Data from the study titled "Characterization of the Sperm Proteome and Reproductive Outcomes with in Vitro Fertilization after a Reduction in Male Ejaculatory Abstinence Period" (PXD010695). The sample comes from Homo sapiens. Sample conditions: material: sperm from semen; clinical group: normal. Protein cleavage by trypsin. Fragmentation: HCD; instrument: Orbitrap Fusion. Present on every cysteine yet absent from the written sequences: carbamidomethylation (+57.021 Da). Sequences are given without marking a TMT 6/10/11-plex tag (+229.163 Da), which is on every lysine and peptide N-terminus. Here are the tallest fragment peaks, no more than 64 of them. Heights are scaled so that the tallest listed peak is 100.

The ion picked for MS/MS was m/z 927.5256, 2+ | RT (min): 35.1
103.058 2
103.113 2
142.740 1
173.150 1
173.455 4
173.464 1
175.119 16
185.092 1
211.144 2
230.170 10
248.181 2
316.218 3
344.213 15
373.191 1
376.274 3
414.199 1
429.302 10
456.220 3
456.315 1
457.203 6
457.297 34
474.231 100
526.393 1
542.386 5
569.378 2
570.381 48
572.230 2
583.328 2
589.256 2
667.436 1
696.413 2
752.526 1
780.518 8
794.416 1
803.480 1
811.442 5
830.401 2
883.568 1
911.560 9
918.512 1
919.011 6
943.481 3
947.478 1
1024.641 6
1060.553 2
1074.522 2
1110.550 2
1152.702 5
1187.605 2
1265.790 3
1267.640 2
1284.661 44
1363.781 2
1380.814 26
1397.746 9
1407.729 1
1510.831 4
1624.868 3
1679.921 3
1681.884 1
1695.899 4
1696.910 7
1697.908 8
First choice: NLLPLMLQIDPSDR
Match confidence: very high
Modifications: only the fixed ones | Elemental formula: C79[13C]4H141N20[15N]O24S | Mass error: +4.5 ppm | Explained intensity: 87% | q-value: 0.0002
Ion assignments:
103.058 2 none
103.113 2 none
142.740 1 none
173.150 1 none
173.455 4 none
173.464 1 none
175.119 16 y1
185.092 1 internal PS
211.144 2 internal LP
230.170 10 whole tag
248.181 2 none
316.218 3 a1
344.213 15 b1
373.191 1 internal MLQ
376.274 3 none
414.199 1 none
429.302 10 a2
456.220 3 y4-H2O
456.315 1 none
457.203 6 y4-NH3
457.297 34 b2
474.231 100 y4
526.393 1 none
542.386 5 a3
569.378 2 none
570.381 48 b3
572.230 2 y5-NH3
583.328 2 internal PLMLQ
589.256 2 y5
667.436 1 b4
696.413 2 internal PLMLQI
752.526 1 a5
780.518 8 b5
794.416 1 none
803.480 1 none
811.442 5 none
830.401 2 y7
883.568 1 a6
911.560 9 b6
918.512 1 prec-H2O(2+)
919.011 6 prec-NH3(2+)
943.481 3 y8
947.478 1 none
1024.641 6 b7
1060.553 2 none
1074.522 2 y9
1110.550 2 none
1152.702 5 b8
1187.605 2 y10
1265.790 3 b9
1267.640 2 y11-NH3
1284.661 44 y11
1363.781 2 b10-NH3
1380.814 26 b10
1397.746 9 y12
1407.729 1 none
1510.831 4 y13
1624.868 3 none
1679.921 3 b13
1681.884 1 none
1695.899 4 none
1696.910 7 none
1697.908 8 none